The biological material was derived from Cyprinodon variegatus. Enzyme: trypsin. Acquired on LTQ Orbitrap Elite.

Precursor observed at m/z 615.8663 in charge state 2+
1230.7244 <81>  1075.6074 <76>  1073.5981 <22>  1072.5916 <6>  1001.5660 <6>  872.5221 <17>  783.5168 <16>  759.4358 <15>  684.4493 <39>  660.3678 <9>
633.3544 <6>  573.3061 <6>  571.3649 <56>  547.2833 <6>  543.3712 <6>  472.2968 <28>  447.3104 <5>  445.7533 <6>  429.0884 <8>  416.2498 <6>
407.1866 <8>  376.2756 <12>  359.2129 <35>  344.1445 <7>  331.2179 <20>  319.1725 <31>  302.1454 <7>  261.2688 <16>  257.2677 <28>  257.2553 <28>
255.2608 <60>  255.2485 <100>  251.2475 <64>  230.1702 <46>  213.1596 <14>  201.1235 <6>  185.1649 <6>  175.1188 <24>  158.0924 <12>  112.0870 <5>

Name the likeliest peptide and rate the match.
[+229.1629]-EIVLVEGSR (prob. 0.99)

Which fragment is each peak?
112.0870 (imm. R-NH3), 158.0924 (y1-NH3), 175.1188 (y1), 230.1702 (tag ion), 302.1454 (y3-NH3), 319.1725 (y3), 331.2179 (a1), 359.2129 (b1), 472.2968 (b2), 543.3712 (a3), 547.2833 (y5), 571.3649 (b3), 660.3678 (y6), 684.4493 (b4), 759.4358 (y7), 783.5168 (b5), 872.5221 (y8), 1230.7244 (p)

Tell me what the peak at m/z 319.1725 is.
Peak at m/z 319.1725, assigned y3: the last 3 residues (GSR), charge 1+.